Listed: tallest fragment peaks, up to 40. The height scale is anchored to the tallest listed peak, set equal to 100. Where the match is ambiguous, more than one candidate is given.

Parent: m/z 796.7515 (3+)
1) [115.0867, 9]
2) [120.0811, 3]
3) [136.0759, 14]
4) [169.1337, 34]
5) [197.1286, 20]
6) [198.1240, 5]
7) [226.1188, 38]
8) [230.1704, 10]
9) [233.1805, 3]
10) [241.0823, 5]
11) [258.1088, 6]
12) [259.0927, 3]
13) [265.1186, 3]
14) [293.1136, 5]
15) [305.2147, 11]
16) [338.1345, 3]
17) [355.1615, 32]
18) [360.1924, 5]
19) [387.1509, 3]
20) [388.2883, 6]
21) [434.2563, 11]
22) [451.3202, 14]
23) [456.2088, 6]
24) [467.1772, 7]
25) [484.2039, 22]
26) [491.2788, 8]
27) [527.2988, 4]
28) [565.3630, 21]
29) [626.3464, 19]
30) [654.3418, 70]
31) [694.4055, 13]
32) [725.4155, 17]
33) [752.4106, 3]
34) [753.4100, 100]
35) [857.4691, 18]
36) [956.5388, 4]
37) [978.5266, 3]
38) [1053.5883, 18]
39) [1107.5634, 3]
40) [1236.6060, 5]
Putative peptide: [TMTpro]-EGYVPQEEVPVYENK[TMTpro] (0.99)
Precursor error: -7.5 ppm; Explained intensity: 92%; Protein match: Partner of Y14 and mago (PYM1, Q9BRP8); Residues: 34-48; Species: Homo sapiens; Precursor neutral mass: 2387.233 Da; Order not fixed by the main ion series: P5-Q6
Marked peaks: 753.4100 = b4, 654.3418 = b3, 226.1188 = internal-PQ, 169.1337 = internal-VP-CO, 355.1615 = internal-PQE, 484.2039 = internal-PQEE, 565.3630 = y2, 197.1286 = internal-VP, 626.3464 = a3, 857.4691 = y4, 1053.5883 = y6, 725.4155 = a4, 451.3202 = y1, 136.0759 = immonium Y, 694.4055 = y3, 434.2563 = b1, 305.2147 = cleaved tag, 491.2788 = b2, 258.1088 = internal-QE, 198.1240 = internal-PQ-CO, 293.1136 = internal-YE, 1236.6060 = b8, 241.0823 = internal-EE-H2O, 360.1924 = internal-YVP, 956.5388 = y5, 527.2988 = y6(2+), 978.5266 = b6, 259.0927 = internal-EE, 1107.5634 = b7, 265.1186 = internal-YE-CO, 387.1509 = internal-QEE

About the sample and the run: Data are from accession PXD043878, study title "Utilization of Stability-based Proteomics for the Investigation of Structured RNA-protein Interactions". The sample originates from Homo sapiens. Sample details: strain: LNCaP; material: nuclear lysate. For digestion, trypsin was used. Fragmentation by HCD; spectra measured on Orbitrap Exploris 480.